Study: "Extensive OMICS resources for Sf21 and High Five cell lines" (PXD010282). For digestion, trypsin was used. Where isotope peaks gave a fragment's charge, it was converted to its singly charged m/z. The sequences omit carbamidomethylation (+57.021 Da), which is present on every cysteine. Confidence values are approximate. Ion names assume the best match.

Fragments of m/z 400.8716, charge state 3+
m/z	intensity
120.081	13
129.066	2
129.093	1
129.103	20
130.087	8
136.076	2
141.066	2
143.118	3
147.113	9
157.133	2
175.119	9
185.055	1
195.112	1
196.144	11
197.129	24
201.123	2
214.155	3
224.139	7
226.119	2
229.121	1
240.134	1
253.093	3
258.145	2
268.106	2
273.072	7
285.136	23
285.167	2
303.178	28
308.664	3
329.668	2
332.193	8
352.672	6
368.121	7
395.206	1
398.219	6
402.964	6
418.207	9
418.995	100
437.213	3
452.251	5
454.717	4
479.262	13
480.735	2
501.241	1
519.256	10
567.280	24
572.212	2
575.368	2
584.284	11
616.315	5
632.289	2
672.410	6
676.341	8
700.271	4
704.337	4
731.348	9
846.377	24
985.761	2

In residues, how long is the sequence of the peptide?
It has 10 residues.

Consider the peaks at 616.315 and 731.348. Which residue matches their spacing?
Delta = 115.033; match: aspartate (D) (residue mass 115.027).

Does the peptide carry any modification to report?
The answer is no.

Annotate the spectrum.
147.11  y1
332.19  y3
479.26  y4
240.13  y4(2+)
616.32  y5
308.66  y5(2+)
731.35  y6
846.38  y7
129.10  y1-18
130.09  y1-17
258.15  y2-17
224.14  b2-18
452.25  b4-18
567.28  b5-18
704.34  b6-18
352.67  b6-18(2+)
454.72  b8-18(2+)
214.16  a2
368.12  int. DDH
120.08  Imm-F

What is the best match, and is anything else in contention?
QLLDDHFGQK (99%)

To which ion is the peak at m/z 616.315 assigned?
The ion y5 gives the peak at m/z 616.315; it corresponds to the last 5 residues (HFGQK), charge 1+.